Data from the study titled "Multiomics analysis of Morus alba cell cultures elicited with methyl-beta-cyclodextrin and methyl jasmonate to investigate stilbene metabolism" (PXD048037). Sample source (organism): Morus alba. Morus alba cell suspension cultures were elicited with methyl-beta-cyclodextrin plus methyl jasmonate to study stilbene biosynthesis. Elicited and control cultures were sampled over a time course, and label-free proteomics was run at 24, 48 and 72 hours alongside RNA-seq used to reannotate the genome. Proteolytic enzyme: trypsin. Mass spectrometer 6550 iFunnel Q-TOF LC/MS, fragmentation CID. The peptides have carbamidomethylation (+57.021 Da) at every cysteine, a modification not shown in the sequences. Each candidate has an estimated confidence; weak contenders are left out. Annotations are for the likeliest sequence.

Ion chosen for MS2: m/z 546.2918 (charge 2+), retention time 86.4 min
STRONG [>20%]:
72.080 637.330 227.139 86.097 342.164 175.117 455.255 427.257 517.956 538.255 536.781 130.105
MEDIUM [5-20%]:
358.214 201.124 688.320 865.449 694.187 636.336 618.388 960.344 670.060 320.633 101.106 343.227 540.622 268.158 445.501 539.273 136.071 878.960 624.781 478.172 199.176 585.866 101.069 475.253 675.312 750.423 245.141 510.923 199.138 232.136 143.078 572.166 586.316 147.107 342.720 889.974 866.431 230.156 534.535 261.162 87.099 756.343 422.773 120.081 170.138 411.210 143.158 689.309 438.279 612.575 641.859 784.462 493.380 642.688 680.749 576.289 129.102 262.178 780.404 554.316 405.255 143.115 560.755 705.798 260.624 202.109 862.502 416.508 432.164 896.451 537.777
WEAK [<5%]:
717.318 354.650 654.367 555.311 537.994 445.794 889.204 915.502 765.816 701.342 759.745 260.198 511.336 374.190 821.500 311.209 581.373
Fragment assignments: 72.080 immonium V; 637.330 y5; 227.139 b2; 86.097 immonium L/I; 342.164 b3; 175.117 y1; 455.255 b4; 427.257 a4; 538.255 y4; 865.449 y7; 750.423 y6; 87.099 immonium L/I 13C; 120.081 immonium F; 554.316 b5; 260.624 y4-H2O^2; 537.777 precursor-NH3^2
Possible identities:
1. [Formyl]-VVDIVDTFR (0.85)
2. other (0.15)
Modified residues: formylation on the N-terminus
Formula: C49H78N12O16
Calculated monoisotopic mass: 1090.5659 Da
Explained intensity: 40%
Backbone bonds with an ion: 5 of 8
Observed mass: 1090.569 Da